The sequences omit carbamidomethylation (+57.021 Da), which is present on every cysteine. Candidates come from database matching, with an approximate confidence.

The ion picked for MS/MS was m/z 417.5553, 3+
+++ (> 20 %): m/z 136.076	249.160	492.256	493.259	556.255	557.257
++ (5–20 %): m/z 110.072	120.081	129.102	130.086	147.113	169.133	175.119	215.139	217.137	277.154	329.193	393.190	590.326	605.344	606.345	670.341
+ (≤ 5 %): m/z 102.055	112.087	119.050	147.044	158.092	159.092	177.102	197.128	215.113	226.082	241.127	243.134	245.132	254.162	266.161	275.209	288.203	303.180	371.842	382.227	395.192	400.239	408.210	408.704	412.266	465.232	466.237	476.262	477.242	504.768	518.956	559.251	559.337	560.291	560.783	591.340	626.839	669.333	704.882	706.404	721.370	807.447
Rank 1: LENSTFFHKK, highly likely, 90%
PTMs: none
Chemical formula: C58H87N15O16
Precursor error: -1.2 ppm
Matched intensity: 12%
Bonds covered: 7 of 9
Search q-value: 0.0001
Source protein: Voltage-dependent P/Q-type calcium channel subunit alpha-1A (Cacna1a, P97445)
Protein positions: 465-474
Protein's organism: Mus musculus
Order not fixed by the main ion series: L1-E2, N3-S4
Peak labels:
- 102.055: immonium E
- 110.072: immonium H
- 120.081: immonium F
- 129.102: y1-H2O+
- 130.086: y1-NH3+
- 147.113: y1+
- 215.139: a2+
- 243.134: b2+
- 275.209: y2+
- 412.266: y3+
- 504.768: y8++
- 559.337: y4+
- 706.404: y5+
- 807.447: y6+

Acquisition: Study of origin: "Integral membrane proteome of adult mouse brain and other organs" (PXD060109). Source species: Mus musculus. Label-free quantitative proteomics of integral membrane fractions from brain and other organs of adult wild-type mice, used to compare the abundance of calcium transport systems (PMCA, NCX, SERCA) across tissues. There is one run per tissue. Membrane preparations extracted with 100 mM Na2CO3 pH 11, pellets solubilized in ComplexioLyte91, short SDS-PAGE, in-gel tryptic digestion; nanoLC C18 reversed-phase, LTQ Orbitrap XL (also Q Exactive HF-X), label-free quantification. Sample details: genotype: wild type; material: forebrain; extract: integral membrane fraction (carbonate-extracted); time: adult. The digest was prepared with trypsin.